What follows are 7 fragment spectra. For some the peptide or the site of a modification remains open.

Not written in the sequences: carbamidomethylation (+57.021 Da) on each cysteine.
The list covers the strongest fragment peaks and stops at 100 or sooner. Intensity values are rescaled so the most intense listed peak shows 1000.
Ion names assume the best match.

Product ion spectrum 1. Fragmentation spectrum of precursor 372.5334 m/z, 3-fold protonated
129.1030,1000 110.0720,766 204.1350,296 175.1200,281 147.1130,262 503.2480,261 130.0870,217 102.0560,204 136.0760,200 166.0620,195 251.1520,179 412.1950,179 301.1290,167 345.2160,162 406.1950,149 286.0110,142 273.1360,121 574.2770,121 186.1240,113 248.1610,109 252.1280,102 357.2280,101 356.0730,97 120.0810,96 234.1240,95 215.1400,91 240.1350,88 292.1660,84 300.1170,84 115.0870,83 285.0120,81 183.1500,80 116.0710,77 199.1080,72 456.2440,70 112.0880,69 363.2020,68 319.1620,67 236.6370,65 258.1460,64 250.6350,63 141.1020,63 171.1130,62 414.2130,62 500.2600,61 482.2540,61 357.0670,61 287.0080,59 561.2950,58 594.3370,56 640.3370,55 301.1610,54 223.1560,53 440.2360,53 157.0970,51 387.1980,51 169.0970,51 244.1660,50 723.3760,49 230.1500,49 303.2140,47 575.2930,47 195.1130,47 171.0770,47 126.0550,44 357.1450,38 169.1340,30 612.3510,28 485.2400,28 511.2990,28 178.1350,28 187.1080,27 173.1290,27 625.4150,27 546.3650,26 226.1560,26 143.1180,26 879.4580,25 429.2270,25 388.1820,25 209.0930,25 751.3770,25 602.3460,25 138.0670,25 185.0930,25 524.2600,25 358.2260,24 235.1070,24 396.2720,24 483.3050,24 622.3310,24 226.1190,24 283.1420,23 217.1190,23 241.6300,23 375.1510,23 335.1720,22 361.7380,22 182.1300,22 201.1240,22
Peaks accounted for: 147.11 y1 | 204.14 y2 | 319.16 y3 | 406.20 y4 | 503.25 y5 | 252.13 y5 2+ | 574.28 y6 | 251.15 b2 | 414.21 b3 | 485.24 b9 2+ | 129.10 y1-H2O | 130.09 y1-NH3 | 186.12 y2-H2O | 187.11 y2-NH3 | 388.18 y4-H2O | 223.16 a2 | 363.20 internal YKA | 429.23 internal HYK | 500.26 internal HYKA | 110.07 immonium H | 136.08 immonium Y
ID: IHYKAPSDGK
Reliability: 99%

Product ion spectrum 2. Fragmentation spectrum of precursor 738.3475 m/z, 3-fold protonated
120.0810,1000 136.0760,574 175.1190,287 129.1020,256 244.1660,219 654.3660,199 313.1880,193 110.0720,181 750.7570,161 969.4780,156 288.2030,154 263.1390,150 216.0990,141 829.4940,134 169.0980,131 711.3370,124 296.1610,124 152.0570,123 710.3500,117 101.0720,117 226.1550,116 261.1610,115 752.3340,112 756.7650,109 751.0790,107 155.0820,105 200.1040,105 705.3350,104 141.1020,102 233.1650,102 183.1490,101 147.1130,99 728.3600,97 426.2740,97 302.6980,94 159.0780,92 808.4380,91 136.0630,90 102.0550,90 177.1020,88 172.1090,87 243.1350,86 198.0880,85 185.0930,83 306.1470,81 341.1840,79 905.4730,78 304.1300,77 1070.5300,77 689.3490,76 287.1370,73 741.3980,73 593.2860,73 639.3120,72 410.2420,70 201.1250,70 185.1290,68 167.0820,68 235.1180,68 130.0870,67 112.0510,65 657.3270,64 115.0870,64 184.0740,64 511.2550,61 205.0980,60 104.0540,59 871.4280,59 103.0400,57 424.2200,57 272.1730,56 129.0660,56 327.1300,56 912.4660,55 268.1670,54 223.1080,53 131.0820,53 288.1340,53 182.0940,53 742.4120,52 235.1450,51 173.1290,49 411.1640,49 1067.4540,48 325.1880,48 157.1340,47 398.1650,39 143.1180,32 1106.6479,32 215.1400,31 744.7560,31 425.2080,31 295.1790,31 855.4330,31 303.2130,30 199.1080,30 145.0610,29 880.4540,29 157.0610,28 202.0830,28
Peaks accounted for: 147.11 y1 | 244.17 y2 | 411.16 y3 | 752.33 y6 | 1067.45 y10 | 200.10 b2 | 313.19 b3 | 657.33 b6 | 728.36 b7 | 129.10 y1-H2O | 130.09 y1-NH3 | 226.16 y2-H2O | 426.27 y4-H3PO4 | 654.37 y6-H3PO4 | 741.40 y7-H3PO4 | 855.43 y8-H3PO4 | 912.47 y9-H3PO4 | 969.48 y10-H3PO4 | 1070.53 y11-H3PO4 | 182.09 b2-H2O | 295.18 b3-H2O | 296.16 b3-NH3 | 424.22 b4-H2O | 425.21 b4-NH3 | 511.26 b5-H2O | 639.31 b6-H2O | 710.35 b7-H2O | 711.34 b7-NH3 | 880.45 b9-H2O | 101.07 a1 | 172.11 a2 | 198.09 internal TGG-H2O | 216.10 internal TGG | 287.14 internal SQA | 288.13 internal GFT-H2O | 306.15 internal GFT | 102.06 immonium E | 104.05 immonium M | 120.08 immonium F
ID: QALESQALGFTGGNSPMLS[Phospho]PK
Reliability: 99%

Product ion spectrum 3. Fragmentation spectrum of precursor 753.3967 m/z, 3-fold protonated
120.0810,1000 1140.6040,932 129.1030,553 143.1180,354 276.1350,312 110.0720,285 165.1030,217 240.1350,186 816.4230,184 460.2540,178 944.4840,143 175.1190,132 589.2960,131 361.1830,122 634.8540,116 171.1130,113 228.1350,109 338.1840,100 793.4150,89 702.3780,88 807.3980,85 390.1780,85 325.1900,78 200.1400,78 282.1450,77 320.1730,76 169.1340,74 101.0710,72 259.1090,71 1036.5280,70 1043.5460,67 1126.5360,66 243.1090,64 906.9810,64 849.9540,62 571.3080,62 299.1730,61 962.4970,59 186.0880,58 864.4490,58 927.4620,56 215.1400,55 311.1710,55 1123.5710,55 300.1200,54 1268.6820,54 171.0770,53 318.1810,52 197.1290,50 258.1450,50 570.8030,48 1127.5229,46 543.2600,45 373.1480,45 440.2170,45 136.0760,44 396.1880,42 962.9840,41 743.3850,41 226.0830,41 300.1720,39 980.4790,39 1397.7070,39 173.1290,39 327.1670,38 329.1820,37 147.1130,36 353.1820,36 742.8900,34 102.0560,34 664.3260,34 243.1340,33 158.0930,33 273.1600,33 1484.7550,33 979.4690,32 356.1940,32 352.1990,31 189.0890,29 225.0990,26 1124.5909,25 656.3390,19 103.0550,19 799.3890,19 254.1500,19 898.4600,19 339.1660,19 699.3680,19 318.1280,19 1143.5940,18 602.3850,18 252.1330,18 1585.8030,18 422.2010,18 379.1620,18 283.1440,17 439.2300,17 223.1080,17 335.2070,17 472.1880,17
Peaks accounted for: 175.12 y1 | 361.18 y3 | 460.25 y4 | 589.30 y5 | 702.38 y6 | 816.42 y7 | 944.48 y8 | 1043.55 y9 | 1140.60 y10 | 570.80 y10 2+ | 1268.68 y11 | 634.85 y11 2+ | 699.37 y12 2+ | 1484.76 y13 | 742.89 y13 2+ | 1585.80 y14 | 793.42 y14 2+ | 849.95 y15 2+ | 906.98 y16 2+ | 171.11 b2 | 318.18 b3 | 158.09 y1-NH3 | 799.39 y7-NH3 | 927.46 y8-NH3 | 1123.57 y10-NH3 | 898.46 y16-NH3 2+ | 962.50 y17-NH3 2+ | 300.17 b3-H2O | 543.26 b5-NH3 | 656.34 b6-NH3 | 143.12 a2 | 169.13 internal PV-CO | 171.08 internal TS-H2O | 189.09 internal TS | 197.13 internal PV | 200.14 internal NL-CO | 215.14 internal LT | 228.14 internal NL | 240.14 internal EK-H2O | 243.11 internal QN | 243.13 internal LE | 258.15 internal EK | 276.14 internal FQ | 300.12 internal TSE-H2O | 311.17 internal NLT-H2O | 318.13 internal TSE | 325.19 internal PVQ | 329.18 internal NLT | 356.19 internal QNL | 390.18 internal FQN | 439.23 internal PVQN | 101.07 immonium Q | 102.06 immonium E | 120.08 immonium F | 571.31 y10 2+ M+1 | 743.39 y13 2+ M+1
ID: GIFQNLTSEKPVQNLEVGER
Reliability: 99%

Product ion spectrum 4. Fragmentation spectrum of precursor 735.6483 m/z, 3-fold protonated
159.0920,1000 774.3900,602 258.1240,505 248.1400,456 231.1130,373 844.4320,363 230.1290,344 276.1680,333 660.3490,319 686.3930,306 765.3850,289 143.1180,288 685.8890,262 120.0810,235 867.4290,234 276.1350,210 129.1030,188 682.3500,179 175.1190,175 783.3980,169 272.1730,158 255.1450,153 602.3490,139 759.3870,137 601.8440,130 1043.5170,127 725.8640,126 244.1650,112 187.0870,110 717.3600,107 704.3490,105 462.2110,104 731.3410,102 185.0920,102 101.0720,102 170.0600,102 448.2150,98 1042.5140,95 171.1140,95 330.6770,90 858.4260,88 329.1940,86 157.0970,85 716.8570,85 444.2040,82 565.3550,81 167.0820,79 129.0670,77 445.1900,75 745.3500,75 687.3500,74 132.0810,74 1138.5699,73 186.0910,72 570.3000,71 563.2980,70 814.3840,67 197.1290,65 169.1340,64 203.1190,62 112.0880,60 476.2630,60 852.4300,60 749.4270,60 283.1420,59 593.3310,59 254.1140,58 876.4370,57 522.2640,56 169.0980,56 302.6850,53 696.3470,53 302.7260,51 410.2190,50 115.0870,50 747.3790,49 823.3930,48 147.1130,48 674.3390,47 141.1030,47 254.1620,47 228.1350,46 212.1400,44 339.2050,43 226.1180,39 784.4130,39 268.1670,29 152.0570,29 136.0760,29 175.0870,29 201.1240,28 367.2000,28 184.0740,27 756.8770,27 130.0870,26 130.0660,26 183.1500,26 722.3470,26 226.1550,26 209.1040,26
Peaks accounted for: 175.12 y1 | 272.17 y2 | 476.26 y4 | 563.30 y5 | 660.35 y6 | 330.68 y6 2+ | 747.38 y7 | 844.43 y8 | 276.14 b2 | 462.21 b3 | 254.16 y2-H2O | 255.15 y2-NH3 | 1138.57 y11-H3PO4 | 731.34 y13-H3PO4 2+ | 258.12 b2-H2O | 444.20 b3-H2O | 445.19 b3-NH3 | 101.07 a1 | 248.14 a2 | 112.09 immonium R-NH3 | 120.08 immonium F | 159.09 immonium W
ID: QFWPSS[Phospho]RPQS[Phospho]PSPSGFPR
Reliability: 75%
Not ruled out: QFWPS[Phospho]SRPQS[Phospho]PSPSGFPR, probability 25%

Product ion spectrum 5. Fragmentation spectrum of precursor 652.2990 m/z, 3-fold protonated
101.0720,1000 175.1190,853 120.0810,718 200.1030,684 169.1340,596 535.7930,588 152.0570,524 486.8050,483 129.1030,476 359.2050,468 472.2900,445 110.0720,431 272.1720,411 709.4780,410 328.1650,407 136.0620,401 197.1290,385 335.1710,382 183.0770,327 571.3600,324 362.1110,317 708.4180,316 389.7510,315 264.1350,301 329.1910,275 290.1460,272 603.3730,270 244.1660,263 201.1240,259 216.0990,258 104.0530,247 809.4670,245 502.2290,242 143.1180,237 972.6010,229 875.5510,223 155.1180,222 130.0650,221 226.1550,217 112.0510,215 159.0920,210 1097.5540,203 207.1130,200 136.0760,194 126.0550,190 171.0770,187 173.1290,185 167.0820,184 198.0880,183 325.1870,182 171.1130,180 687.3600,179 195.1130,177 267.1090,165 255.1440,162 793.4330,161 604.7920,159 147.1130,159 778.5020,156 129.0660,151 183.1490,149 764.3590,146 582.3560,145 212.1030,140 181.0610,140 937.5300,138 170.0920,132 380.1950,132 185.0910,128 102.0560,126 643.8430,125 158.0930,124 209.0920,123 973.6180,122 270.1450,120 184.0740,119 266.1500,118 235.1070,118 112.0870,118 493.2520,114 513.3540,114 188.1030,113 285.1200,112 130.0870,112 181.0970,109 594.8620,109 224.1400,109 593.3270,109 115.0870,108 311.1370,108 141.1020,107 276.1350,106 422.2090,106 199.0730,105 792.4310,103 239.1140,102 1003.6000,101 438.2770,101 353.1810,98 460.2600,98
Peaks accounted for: 175.12 y1 | 272.17 y2 | 359.21 y3 | 472.29 y4 | 571.36 y5 | 708.42 y6 | 809.47 y7 | 937.53 y8 | 1097.55 y9 | 216.10 b2 | 158.09 y1-NH3 | 255.14 y2-NH3 | 792.43 y7-NH3 | 460.26 y8-H2O 2+ | 604.79 y10-NH3 2+ | 198.09 b2-H2O | 199.07 b2-NH3 | 285.12 b3-H3PO4 | 101.07 a1 | 188.10 a2 | 110.07 immonium H | 112.09 immonium R-NH3 | 120.08 immonium F
ID: QSS[Phospho]LSFQCQTHVLSPR
Reliability: 60%
Not ruled out: QSSLS[Phospho]FQCQTHVLSPR, probability 35%

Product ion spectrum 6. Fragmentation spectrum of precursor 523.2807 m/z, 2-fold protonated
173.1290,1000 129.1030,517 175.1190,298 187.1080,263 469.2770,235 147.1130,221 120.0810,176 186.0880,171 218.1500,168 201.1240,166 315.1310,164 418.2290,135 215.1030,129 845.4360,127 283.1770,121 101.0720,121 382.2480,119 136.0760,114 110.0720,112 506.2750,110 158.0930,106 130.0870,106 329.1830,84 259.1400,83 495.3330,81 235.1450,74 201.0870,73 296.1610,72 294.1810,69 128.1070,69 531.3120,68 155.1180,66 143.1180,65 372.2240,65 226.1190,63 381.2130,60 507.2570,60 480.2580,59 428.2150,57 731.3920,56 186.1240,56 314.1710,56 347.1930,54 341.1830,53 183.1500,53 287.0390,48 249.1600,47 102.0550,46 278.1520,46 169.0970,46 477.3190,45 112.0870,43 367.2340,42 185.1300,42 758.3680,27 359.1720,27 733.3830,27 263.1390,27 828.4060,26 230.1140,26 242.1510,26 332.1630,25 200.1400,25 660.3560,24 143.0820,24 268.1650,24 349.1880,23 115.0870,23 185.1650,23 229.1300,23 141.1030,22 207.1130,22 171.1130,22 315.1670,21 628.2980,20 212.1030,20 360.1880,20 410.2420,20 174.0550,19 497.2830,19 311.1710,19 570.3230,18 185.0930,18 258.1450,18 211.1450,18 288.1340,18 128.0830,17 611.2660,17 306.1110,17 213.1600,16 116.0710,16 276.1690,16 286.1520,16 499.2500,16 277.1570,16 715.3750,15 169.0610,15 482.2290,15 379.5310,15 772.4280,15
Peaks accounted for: 147.11 y1 | 218.15 y2 | 347.19 y3 | 731.39 y7 | 258.15 b2 | 315.17 b3 | 828.41 b8 | 129.10 y1-H2O | 130.09 y1-NH3 | 200.14 y2-H2O | 201.12 y2-NH3 | 329.18 y3-H2O | 341.18 b7-H2O 2+ | 102.06 immonium E
ID: KEGEGVVEAK
Reliability: 90%

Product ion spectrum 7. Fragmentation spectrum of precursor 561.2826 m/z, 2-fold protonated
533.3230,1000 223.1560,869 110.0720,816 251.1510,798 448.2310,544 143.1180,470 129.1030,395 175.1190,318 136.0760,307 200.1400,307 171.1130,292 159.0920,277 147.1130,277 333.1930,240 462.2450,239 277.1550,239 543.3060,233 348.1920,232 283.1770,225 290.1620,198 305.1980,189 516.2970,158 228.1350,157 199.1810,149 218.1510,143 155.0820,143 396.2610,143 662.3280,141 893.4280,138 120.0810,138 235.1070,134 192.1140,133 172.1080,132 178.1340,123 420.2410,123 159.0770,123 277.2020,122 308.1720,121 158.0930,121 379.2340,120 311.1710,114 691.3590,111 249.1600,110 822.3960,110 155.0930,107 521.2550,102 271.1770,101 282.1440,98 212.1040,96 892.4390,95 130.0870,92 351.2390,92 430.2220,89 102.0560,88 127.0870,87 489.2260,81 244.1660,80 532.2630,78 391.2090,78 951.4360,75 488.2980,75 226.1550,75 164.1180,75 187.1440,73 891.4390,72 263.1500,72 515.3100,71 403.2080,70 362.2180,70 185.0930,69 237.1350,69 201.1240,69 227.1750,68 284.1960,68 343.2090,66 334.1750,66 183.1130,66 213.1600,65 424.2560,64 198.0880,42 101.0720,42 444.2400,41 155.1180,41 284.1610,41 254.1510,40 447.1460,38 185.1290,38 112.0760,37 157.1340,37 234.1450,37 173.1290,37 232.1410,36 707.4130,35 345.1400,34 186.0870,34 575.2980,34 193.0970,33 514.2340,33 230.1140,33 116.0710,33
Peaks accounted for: 147.11 y1 | 218.15 y2 | 521.26 y5 | 691.36 y7 | 822.40 y8 | 951.44 y9 | 171.11 b2 | 129.10 y1-H2O | 130.09 y1-NH3 | 200.14 y2-H2O | 201.12 y2-NH3 | 282.14 b3-H2O | 143.12 a2 | 102.06 immonium E
ID: AVEMGLTSDAK
Reliability: 90%

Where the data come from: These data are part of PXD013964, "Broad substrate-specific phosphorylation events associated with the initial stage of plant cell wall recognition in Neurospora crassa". The sample was prepared from Neurospora crassa. The digest was prepared with trypsin. Recorded on Q Exactive.